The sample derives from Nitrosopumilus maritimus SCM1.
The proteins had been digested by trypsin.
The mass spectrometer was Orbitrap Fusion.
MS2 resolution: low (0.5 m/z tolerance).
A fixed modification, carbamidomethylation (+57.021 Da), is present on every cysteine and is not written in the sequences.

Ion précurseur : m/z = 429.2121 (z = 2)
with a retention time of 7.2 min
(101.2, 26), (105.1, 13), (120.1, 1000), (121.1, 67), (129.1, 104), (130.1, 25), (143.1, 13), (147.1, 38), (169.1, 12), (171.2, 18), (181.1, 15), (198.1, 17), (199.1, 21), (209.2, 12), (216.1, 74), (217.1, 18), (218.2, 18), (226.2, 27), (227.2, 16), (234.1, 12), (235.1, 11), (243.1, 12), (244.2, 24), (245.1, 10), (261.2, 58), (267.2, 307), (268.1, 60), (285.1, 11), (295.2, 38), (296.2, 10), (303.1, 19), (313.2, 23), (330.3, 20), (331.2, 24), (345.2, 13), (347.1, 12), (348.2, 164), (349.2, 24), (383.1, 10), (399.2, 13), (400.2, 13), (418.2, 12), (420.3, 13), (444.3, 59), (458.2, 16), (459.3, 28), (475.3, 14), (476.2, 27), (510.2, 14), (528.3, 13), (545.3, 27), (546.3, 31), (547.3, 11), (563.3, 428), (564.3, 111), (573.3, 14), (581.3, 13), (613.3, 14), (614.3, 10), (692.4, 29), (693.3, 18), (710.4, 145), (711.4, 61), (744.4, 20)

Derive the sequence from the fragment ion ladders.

The precursor ion at m/z 429.2121 carries charge 2+, so its neutral mass is 856.410 Da.

y fragments, read from the C-terminus, starting with one water and one proton (19.018):
y1 147.1: +128.1 = K/Q
y2 261.2: +114.1 = N
y3 348.2: +87.0 = S
y4 476.2: +128.0 = K/Q
y5 563.3: +87.1 = S
y6 710.4: +147.1 = F
Remainder from the last y ion to MH+: 147.0 = F

b-ion series, N-terminus onward, starting at 1.007 (a proton):
b2 295.2: +294.2 = a mass that would fit F + F, or F + M(+15.99), or M + Y, or M(+15.99) + M(+15.99)
b? 711.4: +416.2 = a gap that this step does not resolve
Delta (MH+ - H2O - last b): 128.0 = K/Q

We match the spectrum to FFSQSNK, calculated mass 856.408 Da. Telling K from Q takes more than these masses.

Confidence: firm
Annotated peaks:
- 563.3: y5
- 267.2: a2
- 348.2: y3
- 710.4: y6
- 564.3: y5 isotope
- 129.1: y1-H2O
- 711.4: b6
- 261.2: y2
- 295.2: b2
- 147.1: y1
- 546.3: y5-NH3
- 692.4: y6-H2O
- 459.3: y4-NH3
- 545.3: y5-H2O
- 476.2: y4
- 244.2: y2-NH3
- 331.2: y3-NH3
- 547.3: y5-NH3 isotope